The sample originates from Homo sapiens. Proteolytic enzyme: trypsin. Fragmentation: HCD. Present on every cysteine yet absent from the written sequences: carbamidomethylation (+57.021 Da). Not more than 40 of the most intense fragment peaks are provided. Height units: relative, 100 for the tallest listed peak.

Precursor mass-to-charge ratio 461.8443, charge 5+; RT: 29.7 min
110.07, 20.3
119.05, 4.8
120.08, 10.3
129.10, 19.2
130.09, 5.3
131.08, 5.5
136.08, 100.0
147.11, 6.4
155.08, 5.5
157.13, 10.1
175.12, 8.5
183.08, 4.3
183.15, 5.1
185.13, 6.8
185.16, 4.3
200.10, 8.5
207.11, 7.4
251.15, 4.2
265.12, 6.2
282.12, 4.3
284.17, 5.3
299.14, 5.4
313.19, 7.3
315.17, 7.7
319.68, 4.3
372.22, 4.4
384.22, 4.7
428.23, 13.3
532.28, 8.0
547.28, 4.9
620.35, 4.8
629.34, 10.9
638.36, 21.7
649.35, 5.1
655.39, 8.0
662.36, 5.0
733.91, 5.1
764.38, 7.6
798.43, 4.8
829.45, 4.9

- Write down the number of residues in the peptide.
  Its length is 20 residues.

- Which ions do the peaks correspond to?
  147.11 y1 +K; 284.17 y2 +H; 428.23 y4 +SG; 638.36 y6 +PI; 319.68 y6^2; 251.15 y7^3 +L; 733.91 y13^2; 798.43 y14^2 +E; 185.13 b2 +LA; 313.19 b3 +Q; 384.22 b4 +A; 547.28 b5 +Y; 129.10 y1-18; 130.09 y1-17; 620.35 y6-18; 157.13 a2; 200.10 int AQ; 282.12 int SGH; 110.07 Imm-H; 136.08 Imm-Y

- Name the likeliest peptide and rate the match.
  LAQAYYESTRKENLPISGHK
Chance of being right: 0.99

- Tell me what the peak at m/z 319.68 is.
  m/z 319.68 is identified as y6^2, representing the last 6 residues (PISGHK), charge 2+.

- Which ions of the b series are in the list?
  b2, b3, b4 and b5.